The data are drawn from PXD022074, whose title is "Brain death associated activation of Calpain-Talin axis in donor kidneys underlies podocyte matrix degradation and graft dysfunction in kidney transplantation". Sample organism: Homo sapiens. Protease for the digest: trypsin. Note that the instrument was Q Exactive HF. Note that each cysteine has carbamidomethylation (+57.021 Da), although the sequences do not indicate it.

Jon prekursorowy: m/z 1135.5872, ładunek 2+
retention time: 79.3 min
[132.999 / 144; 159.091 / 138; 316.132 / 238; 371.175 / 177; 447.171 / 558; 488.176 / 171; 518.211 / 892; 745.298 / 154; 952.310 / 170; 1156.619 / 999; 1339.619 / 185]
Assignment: [Acetyl]-ICMAIPAMAIPPLIMDTLEK
How sure: 40%
Also possible: other (confidence 60%)
Observed mass: 2269.160 Da
What each peak is: {"316.132": "b2", "371.175": "internal-PAMA", "447.171": "b3", "518.211": "b4", "1156.619": "y10"}